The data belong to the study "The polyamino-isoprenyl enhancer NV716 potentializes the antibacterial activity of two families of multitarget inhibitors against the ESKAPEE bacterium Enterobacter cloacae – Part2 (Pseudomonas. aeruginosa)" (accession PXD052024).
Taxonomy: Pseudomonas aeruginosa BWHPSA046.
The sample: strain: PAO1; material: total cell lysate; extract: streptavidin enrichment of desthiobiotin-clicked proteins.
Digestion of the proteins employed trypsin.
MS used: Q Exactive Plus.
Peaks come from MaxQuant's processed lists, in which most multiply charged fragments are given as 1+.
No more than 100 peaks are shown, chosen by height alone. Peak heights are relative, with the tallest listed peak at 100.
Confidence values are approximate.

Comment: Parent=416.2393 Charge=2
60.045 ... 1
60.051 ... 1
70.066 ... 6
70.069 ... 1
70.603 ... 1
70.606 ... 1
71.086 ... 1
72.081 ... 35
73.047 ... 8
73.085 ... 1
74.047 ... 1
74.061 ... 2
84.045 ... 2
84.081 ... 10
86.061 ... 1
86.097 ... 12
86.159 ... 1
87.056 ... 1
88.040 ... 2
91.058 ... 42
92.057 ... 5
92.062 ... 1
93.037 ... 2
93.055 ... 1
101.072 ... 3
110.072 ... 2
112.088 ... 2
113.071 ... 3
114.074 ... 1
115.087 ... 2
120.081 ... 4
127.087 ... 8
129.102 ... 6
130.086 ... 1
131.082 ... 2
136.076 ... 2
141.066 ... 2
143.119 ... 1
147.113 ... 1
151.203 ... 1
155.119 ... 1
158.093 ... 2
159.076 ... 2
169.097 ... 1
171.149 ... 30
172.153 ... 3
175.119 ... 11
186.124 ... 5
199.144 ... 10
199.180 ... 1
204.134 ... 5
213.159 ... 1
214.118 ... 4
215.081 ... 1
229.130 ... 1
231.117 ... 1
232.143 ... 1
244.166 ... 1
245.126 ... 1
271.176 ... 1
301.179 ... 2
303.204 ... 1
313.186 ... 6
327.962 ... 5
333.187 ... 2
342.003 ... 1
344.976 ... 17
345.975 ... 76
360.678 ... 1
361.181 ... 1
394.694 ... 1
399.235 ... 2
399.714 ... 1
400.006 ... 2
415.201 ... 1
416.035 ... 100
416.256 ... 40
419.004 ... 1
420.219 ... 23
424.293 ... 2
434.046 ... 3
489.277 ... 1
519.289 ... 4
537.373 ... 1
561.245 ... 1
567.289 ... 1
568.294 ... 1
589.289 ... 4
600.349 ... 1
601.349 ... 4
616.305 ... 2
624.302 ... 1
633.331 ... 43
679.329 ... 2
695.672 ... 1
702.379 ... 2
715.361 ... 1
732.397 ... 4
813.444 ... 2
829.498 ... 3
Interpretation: VVNVSASR - 99%
Precursor error: +3.6 ppm
Intensity explained: 29%
Precursor neutral mass: 830.464 Da
Order taken from the database: A6-S7
Fragment assignments: 60.045 is immonium S | 72.081 is immonium V | 73.085 is immonium V iso1 | 87.056 is immonium N | 112.088 is immonium R-NH3 | 158.093 is y1-NH3 | 171.149 is a2 | 172.153 is a2 iso1 | 175.119 is y1 | 199.144 is b2 | 245.126 is y2-NH3 | 313.186 is b3 | 333.187 is y3 | 420.219 is y4 | 519.289 is y5 | 616.305 is y6-NH3 | 633.331 is y6 | 732.397 is y7